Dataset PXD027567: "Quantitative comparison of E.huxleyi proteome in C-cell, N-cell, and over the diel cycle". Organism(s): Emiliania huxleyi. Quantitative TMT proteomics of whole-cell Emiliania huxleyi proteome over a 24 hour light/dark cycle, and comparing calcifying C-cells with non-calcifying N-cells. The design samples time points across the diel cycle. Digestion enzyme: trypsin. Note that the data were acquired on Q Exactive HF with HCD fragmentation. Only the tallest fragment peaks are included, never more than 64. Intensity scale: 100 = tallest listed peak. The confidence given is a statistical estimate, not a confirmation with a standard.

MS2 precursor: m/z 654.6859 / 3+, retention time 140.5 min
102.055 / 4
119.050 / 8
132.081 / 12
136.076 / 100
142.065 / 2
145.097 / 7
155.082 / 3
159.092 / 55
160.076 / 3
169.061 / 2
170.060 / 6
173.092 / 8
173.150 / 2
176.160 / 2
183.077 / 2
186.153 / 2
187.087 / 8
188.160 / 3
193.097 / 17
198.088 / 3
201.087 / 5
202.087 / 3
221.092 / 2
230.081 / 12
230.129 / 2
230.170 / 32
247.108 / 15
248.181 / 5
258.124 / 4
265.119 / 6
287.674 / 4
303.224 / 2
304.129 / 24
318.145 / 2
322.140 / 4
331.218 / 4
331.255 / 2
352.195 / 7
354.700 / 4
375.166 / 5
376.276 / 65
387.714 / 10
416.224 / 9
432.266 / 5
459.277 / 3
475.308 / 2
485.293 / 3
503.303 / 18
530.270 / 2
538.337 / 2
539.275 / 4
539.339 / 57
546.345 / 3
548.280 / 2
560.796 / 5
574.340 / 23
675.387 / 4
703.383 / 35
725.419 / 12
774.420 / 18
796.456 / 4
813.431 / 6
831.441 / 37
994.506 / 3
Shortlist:
1) (tmt)-TTAAEAGYTAAWYK(tmt) 99%
Modifications: a TMT 6/10/11-plex tag on the N-terminus and a TMT 6/10/11-plex tag on K14; Chemical formula: C85[13C]8H138N18[15N]2O26; Theoretical neutral mass: 1961.0300 Da; Error: +3.0 ppm; Share of listed intensity explained: 82%; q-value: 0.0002; Source protein: Transketolase (EMIHUDRAFT_437959, R1DMT8); Residues: 645-658; Precursor neutral mass: 1961.036 Da; Order not shown by the fragments: T9-A10
Labelled peaks: 376.276 [y1], 539.339 [y2], 725.419 [y3], 796.456 [y4], 331.218 [b1], 432.266 [b2], 503.303 [b3], 574.340 [b4], 703.383 [b5], 774.420 [b6], 831.441 [b7], 994.506 [b8], 354.700 [y3-NH3^2+], 485.293 [b3-H2O], 813.431 [b7-H2O], 303.224 [a1], 475.308 [a3], 546.345 [a4], 675.387 [a5], 145.097 [int(TA-CO)], 155.082 [int(TA-H2O)], 173.092 [int(TA)], 183.077 [int(AE-H2O)], 193.097 [int(GY-CO)], 201.087 [int(AE)], 221.092 [int(GY)], 230.129 [int(AW-CO)], 247.108 [int(YT-H2O)], 258.124 [int(AW)], 265.119 [int(YT)], 304.129 [int(GYT-H2O)], 322.140 [int(GYT)], 102.055 [Imm-E], 136.076 [Imm-Y], 159.092 [Imm-W], 230.170 [intact tag]